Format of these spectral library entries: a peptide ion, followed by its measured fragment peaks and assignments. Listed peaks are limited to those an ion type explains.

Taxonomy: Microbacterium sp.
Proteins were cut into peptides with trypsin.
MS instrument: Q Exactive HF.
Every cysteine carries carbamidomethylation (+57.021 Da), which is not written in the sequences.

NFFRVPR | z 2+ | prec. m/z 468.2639
70.066	20	imm P
87.056	14	a1+
112.087	11	imm R-NH3
120.081	47	imm F
175.118	56	y1+
234.124	100	a2+
255.145	34	y2-NH3+
262.118	18	b2+
272.171	21	y2+
371.240	16	y3+
459.750	42	p-NH3++
510.318	16	y4-NH3+
565.286	14	b4+
657.378	66	y5-NH3+
Assignment confidence: high, 98%

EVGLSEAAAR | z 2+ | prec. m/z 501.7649
86.097	100	imm L/I
175.119	13	y1+
201.123	76	a2+
211.108	12	b2-H2O+
229.120	14	b2+
286.140	14	b3+
388.231	58	y4+
517.277	19	y5+
604.306	92	y6+
774.409	84	y8+
Assignment confidence: high, 99%

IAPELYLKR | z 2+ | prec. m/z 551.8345
86.097	100	imm L/I
136.076	17	imm Y
157.133	39	a2+
175.119	30	y1+
185.129	12	b2+
199.108	35	int. PE-CO
227.103	37	int. PE
416.299	14	y3+
459.775	62	y7++
579.357	38	y4+
692.443	43	y5+
821.485	36	y6+
918.545	40	y7+
Assignment confidence: high, 99%